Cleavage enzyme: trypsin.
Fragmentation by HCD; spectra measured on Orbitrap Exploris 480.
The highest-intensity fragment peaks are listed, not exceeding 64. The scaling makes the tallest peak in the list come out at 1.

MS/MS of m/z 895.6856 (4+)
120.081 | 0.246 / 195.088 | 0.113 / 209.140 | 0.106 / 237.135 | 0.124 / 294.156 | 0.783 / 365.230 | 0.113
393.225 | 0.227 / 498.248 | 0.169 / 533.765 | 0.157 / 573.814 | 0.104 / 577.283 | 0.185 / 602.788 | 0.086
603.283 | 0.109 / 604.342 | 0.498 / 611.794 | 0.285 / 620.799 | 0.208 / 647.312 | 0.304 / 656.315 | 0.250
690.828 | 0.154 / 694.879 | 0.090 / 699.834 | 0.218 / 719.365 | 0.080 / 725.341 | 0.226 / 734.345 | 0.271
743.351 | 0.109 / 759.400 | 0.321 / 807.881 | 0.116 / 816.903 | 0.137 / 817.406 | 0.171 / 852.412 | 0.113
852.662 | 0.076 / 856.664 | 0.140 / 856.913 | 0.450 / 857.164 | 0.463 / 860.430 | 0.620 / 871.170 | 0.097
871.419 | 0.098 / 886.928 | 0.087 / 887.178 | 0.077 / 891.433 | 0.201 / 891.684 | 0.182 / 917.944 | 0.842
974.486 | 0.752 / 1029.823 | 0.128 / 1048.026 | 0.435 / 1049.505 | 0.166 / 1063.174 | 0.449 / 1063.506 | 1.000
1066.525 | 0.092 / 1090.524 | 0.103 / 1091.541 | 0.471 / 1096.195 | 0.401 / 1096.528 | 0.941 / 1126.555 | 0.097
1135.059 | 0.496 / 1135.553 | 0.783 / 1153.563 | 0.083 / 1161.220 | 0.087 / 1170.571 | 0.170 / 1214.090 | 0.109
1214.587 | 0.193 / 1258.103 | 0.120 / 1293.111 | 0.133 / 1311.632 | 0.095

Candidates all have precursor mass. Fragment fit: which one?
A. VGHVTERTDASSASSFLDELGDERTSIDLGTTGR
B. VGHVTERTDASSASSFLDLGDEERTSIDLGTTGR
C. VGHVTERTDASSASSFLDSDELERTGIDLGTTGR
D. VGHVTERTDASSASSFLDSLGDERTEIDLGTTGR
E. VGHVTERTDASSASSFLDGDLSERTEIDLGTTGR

VGHVTERTDASSASSFLDSDELERTGIDLGTTGR, option C.

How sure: 0.99
Interpreted peaks: 120.08 (F immonium), 195.09 (int. GH), 209.14 (int. HV-CO), 237.14 (int. HV), 294.16 (b3), 365.23 (a4), 393.23 (b4), 498.25 (b9^2), 533.77 (b10^2), 573.81 (y11^2), 577.28 (b11^2), 604.34 (y6), 611.79 (b12-H2O^2), 620.80 (b12^2), 647.31 (b13-H2O^2), 656.32 (b13^2), 690.83 (b14-H2O^2), 694.88 (y13^2), 699.83 (b14^2), 719.37 (y7), 734.35 (b15-H2O^2), 743.35 (b15^2), 759.40 (y14^2), 807.88 (b16-H2O^2), 856.66 (y32^4), 856.91 (y32^4 13C), 857.16 (y32^4 13C2), 860.43 (y16^2), 891.43 (precursor-NH3^4), 891.68 (precursor-NH3^4 13C), 917.94 (y17^2), 974.49 (y18^2), 1048.03 (y19^2), 1049.51 (b30^3), 1063.17 (y30^3), 1063.51 (y30^3 13C), 1066.53 (b10), 1091.54 (y20^2), 1096.20 (y31^3), 1096.53 (y31^3 13C), 1135.06 (y21^2), 1135.55 (b11-H2O), 1153.56 (b11), 1170.57 (y22^2), 1214.09 (y23^2), 1214.59 (y23^2 13C), 1293.11 (y25^2), 1311.63 (b13)